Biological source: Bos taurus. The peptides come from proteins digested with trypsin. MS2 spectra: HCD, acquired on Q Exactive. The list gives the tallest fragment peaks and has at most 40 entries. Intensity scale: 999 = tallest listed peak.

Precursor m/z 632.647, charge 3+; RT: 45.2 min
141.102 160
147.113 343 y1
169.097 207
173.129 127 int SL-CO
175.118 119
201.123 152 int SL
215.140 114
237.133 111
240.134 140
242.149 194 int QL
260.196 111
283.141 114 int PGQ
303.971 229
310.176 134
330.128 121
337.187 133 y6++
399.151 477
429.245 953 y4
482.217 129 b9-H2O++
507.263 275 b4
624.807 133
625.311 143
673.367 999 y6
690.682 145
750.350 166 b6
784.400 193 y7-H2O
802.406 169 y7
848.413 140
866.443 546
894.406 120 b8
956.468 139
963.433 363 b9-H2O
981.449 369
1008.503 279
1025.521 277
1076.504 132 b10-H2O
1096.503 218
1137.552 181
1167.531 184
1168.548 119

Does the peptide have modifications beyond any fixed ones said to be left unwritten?
No, nothing to report.

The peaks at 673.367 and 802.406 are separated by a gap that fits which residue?
The difference is 129.039, which corresponds to glutamate (E), residue mass 129.043.

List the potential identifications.
HQLQQDSGSLEPFPGQK
P(correct): 99%
Other candidates: none

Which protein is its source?
Coiled-coil domain-containing protein 86 (CCDC86, Q2TBX7), residues 147 to 163.

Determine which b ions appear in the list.
b4, b6 and b8.

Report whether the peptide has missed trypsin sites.
No, none.